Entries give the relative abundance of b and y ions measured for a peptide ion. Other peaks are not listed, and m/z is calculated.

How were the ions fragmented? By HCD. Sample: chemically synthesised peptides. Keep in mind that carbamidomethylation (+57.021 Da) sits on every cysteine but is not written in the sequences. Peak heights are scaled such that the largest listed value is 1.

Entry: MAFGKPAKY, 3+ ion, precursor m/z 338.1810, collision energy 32
182.081=0.734 [y1]
203.085=0.124 [b2]
239.637=0.137 [y4^2]
310.176=0.850 [y2]
381.213=0.225 [y3]
405.729=0.126 [y7^2]
478.266=1.000 [y4]
606.361=0.063 [y5]
663.382=0.375 [y6]
810.451=0.128 [y7]

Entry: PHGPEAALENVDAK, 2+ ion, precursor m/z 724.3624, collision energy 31
147.113=0.116 [y1]
218.150=0.359 [y2]
235.119=1.000 [b2]
292.140=0.143 [b3]
330.659=0.008 [b7^2]
333.177=0.137 [y3]
432.245=0.042 [y4]
508.743=0.042 [b10^2]
518.236=0.033 [b5]
546.288=0.117 [y5]
558.278=0.011 [b11^2]
589.273=0.040 [b6]
615.791=0.044 [b12^2]
651.310=0.009 [b13^2]
660.310=0.079 [b7]
675.331=0.064 [y6]
675.836=0.581 [y13^2]
773.394=0.064 [b8]
788.415=0.095 [y7]
859.452=0.083 [y8]
902.437=0.059 [b9]
930.489=0.078 [y9]
1016.480=0.062 [b10]
1115.548=0.049 [b11]
1156.584=0.237 [y11]
1213.606=0.656 [y12]
1230.575=0.113 [b12]
1301.612=0.052 [b13]

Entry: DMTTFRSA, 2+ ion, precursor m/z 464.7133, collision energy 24
177.087=0.034 [y2]
247.075=0.277 [b2]
333.188=0.055 [y3]
341.680=0.090 [y6^2]
348.122=0.109 [b3]
407.200=0.017 [y7^2]
480.257=0.281 [y4]
581.304=0.472 [y5]
682.352=1.000 [y6]
752.340=0.031 [b6]

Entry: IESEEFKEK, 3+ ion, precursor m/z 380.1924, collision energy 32
147.113=0.563 [y1]
243.134=0.251 [b2]
276.163=0.716 [y4^2]
330.166=0.029 [b3]
340.684=0.036 [y5^2]
404.250=0.743 [y3]
405.206=0.339 [y6^2]
448.722=0.328 [y7^2]
459.209=0.008 [b4]
496.732=0.023 [b8^2]
513.243=0.060 [y8^2]
551.319=1.000 [y4]
680.361=0.823 [y5]
809.404=0.320 [y6]
896.436=0.188 [y7]

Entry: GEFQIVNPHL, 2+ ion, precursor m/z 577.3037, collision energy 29
132.102=0.006 [y1]
187.071=0.285 [b2]
269.161=0.521 [y2]
290.166=0.013 [y5^2]
334.140=0.177 [b3]
366.214=0.767 [y3]
410.737=0.037 [y7^2]
462.198=0.177 [b4]
480.257=0.358 [y4]
484.272=0.162 [y8^2]
575.282=0.140 [b5]
579.325=0.924 [y5]
674.351=0.051 [b6]
692.409=1.000 [y6]
788.394=0.007 [b7]
820.468=0.255 [y7]
967.536=0.161 [y8]